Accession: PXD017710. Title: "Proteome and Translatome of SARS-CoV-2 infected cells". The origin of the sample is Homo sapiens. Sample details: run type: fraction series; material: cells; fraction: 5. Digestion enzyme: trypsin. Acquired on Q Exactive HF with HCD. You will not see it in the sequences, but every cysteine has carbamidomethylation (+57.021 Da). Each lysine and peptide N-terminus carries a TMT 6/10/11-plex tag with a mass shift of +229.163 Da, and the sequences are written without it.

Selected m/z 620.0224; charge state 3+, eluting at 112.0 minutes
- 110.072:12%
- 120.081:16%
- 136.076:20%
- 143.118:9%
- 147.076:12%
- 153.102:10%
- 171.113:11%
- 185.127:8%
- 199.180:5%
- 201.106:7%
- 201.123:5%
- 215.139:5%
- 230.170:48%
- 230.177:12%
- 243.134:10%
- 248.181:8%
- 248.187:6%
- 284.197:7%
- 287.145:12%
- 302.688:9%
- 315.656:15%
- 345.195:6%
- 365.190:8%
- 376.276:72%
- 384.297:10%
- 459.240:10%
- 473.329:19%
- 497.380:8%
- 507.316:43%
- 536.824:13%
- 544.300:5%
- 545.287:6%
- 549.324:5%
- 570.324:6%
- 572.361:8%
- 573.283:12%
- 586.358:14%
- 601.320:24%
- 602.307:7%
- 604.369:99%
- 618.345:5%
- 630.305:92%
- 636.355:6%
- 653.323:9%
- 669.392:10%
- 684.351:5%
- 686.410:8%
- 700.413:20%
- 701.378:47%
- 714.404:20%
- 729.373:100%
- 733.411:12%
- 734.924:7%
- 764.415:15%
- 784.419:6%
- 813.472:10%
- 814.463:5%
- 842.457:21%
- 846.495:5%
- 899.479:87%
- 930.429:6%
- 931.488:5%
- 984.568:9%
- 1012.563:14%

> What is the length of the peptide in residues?
13 residues long.

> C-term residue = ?
Lysine, symbol K.

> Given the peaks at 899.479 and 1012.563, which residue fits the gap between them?
Gap of 113.084 observed, consistent with residue mass 113.084 for leucine or isoleucine (L/I).

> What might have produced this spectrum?
DNNGVIGLLEPMK (0.99)

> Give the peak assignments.
143.118 -> int(IG-CO), 171.113 -> int(IG), 215.139 -> int(LE-CO), 230.170 -> intact tag, 243.134 -> int(LE), 284.197 -> int(IGL), 302.688 -> y3 2+, 345.195 -> b1, 376.276 -> y1, 459.240 -> b2, 507.316 -> y2, 545.287 -> a3, 573.283 -> b3, 586.358 -> y3-H2O, 602.307 -> a4, 604.369 -> y3, 630.305 -> b4, 700.413 -> y11 2+, 701.378 -> a5, 729.373 -> b5, 733.411 -> y4, 814.463 -> a6, 842.457 -> b6, 846.495 -> y5, 899.479 -> b7, 984.568 -> a8, 1012.563 -> b8

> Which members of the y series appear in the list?
y1, y2, y3, y4, y5 and y11.

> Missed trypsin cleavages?
None were missed.

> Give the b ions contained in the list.
b1, b2, b3, b4, b5, b6, b7 and b8.

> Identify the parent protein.
Regulator of chromosome condensation (RCC1, P18754), residues 148 to 160.